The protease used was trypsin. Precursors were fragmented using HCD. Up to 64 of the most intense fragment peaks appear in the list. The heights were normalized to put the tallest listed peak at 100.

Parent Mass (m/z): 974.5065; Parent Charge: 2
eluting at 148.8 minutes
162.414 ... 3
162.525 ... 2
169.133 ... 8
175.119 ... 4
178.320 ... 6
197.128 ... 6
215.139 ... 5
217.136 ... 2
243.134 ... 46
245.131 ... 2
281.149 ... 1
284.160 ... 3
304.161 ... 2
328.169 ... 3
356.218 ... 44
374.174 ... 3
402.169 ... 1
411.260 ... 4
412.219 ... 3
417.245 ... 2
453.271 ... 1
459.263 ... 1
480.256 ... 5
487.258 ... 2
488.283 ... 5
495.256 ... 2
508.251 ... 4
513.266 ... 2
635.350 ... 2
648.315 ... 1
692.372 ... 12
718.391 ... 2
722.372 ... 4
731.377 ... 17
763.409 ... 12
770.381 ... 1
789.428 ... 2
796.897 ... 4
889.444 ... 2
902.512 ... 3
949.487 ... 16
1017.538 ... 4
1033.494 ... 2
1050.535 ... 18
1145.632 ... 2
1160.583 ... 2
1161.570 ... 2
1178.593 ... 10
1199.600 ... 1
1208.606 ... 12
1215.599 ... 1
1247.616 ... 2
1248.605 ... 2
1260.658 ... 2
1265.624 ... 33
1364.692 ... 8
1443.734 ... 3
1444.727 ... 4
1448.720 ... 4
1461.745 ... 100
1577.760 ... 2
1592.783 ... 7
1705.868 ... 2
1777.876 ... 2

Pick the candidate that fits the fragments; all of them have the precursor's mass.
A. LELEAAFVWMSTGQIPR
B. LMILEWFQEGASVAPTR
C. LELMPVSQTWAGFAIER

(C)
b and y ions matched: 7 for A, 3 for B and 20 for C.

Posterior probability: 0.99
Peak assignments: 1461.745 (y13) | 243.134 (b2) | 356.218 (b3) | 1265.624 (y11) | 1050.535 (y9) | 731.377 (y13^2) | 949.487 (y8) | 692.372 (y6) | 763.409 (y7) | 1178.593 (y10) | 169.133 (PV-CO internal) | 1364.692 (y12) | 1592.783 (y14) | 197.128 (PV internal) | 215.139 (a2) | 488.283 (y4) | 1444.727 (y13-NH3) | 175.119 (y1) | 722.372 (y13-H2O^2) | 796.897 (y14^2) | 1443.734 (y13-H2O) | 284.160 (PVS internal) | 374.174 (ELM internal) | 412.219 (PVSQ internal) | 328.169 (MPV internal) | 487.258 (b4) | 245.131 (LM internal) | 304.161 (y2) | 1248.605 (y11-NH3) | 417.245 (y3) | 635.350 (y5) | 513.266 (PVSQT internal) | 1161.570 (y10-NH3) | 217.136 (LM-CO internal) | 1247.616 (y11-H2O) | 1160.583 (y10-H2O) | 1705.868 (y15) | 459.263 (a4)
Apparently also in the isolation window: LADAHPAEDLLSLEGMDKDLAMELAVR (3+, m/z 975.16): 508.251 (b5) | 718.391 (y6) | 789.428 (y7) | 902.512 (y8) | 1017.538 (y9) | 1033.494 (b10) | 1145.632 (y10) | 1260.658 (y11) | 1448.720 (y13) | 1577.760 (y14) | 1777.876 (y16)